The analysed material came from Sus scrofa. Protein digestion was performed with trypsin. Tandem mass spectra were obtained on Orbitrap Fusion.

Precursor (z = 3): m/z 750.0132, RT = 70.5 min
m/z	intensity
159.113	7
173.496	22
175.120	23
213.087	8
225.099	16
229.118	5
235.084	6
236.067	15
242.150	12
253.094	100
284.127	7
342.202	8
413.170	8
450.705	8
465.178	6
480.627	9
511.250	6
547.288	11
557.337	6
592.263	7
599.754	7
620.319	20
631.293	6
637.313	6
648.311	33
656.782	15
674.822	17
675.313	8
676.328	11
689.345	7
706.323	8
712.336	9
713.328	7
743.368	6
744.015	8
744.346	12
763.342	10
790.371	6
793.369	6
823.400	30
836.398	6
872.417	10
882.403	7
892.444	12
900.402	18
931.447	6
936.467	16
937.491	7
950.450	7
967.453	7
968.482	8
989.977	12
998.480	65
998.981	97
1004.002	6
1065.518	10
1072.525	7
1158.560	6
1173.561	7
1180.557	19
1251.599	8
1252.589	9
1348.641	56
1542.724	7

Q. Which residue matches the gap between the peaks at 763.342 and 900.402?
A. The gap equals 137.060 and corresponds to histidine (H), which has a residue mass of 137.059.

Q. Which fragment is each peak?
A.
175.120  y1 +R
547.288  y5
676.328  y6 +E
823.400  y7 +F
936.467  y8 +I
1065.518  y9 +E
1180.557  y10 +D
1251.599  y11 +A
1348.641  y12 +P
674.822  y12 2+
743.368  y13 2+ +H
1542.724  y14 +G
892.444  y16 2+ +LQ
998.480  y18 2+ +PD
253.094  b2 +DH
465.178  b4 +PD
706.323  b6 +LQ
763.342  b7 +G
900.402  b8 +H
450.705  b8 2+
592.263  b11 2+ +PAD
656.782  b12 2+ +E
713.328  b13 2+ +I
989.977  y18-NH3 2+
235.084  b2-H2O
882.403  b8-H2O
225.099  a2
744.015  parent-H2O 3+
744.346  parent-NH3 3+
213.087  int. PD
229.118  int. DL
242.150  int. LQ
284.127  int. PAD
413.170  int. PADE
648.311  int. PDLQGH
998.981  y18 2+ isotope

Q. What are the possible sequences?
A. DHPDLQGHPADEIFESIGDR (99%)

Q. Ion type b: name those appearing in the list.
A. b2, b4, b6, b7, b8, b11, b12 and b13.

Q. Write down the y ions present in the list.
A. y1, y5, y6, y7, y8, y9, y10, y11, y12, y13, y14, y16 and y18.

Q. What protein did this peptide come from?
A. Lectin, mannose binding 1 (LMAN1, F1SMS8), residues 318 to 337.

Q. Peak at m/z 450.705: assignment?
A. m/z 450.705 is identified as b8 2+, representing the first 8 residues (DHPDLQGH), charge 2+.